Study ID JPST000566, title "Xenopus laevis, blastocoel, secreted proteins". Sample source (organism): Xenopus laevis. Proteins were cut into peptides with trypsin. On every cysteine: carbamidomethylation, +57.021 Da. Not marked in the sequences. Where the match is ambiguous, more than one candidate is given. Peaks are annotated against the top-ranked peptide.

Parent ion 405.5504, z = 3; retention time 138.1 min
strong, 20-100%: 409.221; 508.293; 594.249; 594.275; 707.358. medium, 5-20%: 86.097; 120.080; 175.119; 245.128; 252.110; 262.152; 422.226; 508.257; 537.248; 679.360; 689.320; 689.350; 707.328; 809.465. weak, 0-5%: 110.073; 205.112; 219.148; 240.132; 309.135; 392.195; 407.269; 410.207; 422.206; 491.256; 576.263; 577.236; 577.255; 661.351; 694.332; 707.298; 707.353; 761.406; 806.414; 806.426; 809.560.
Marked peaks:
y3: 409.221
y4: 508.293
b6: 594.275
imm L/I: 86.097
y2: 262.152
a7: 679.360
y1: 175.119
b5: 537.248
imm F: 120.080
b7-H2O: 689.350
y2-NH3: 245.128
b2: 252.110
y6-NH3: 661.351
b6-H2O: 576.263
b3: 309.135
y3 2+: 205.112
b4: 422.206
y4-NH3: 491.256
b6-NH3: 577.236
b7: 707.353
imm H: 110.073
y3-NH3: 392.195
b8: 806.414
Putative peptide: HNGLDGLVFSR
Certainty: very strong, 99%
Modified residues: none; Elemental formula: C53H83N17O16; Calculated monoisotopic mass: 1213.6204 Da; Matched intensity: 72%; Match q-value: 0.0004; Order not shown by the fragments: H1-N2